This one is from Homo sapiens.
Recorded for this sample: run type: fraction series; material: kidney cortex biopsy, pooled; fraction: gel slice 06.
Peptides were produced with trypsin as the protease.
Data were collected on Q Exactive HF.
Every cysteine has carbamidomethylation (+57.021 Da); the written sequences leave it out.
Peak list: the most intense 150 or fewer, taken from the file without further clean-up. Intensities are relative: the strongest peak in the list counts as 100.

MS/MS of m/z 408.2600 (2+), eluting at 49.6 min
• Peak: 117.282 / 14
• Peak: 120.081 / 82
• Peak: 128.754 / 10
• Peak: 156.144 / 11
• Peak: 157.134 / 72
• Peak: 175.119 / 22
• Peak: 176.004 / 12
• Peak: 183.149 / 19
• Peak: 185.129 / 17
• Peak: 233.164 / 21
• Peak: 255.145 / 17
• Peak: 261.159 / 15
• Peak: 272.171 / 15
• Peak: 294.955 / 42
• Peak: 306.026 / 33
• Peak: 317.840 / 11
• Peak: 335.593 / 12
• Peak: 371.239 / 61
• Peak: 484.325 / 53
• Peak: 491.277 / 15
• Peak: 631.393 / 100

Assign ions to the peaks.
y5 = 631.393 | imm(F) = 120.081 | a2 = 157.134 | y3 = 371.239 | y4 = 484.325 | y1 = 175.119 | int LF-CO = 233.164 | b2 = 185.129 | y2-NH3 = 255.145 | int LF = 261.159 | y2 = 272.171

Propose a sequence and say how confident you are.
ALFIVPR, 0.95

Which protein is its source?
Regulator of nonsense transcripts 2 (UPF2, Q9HAU5), residues 607 to 613.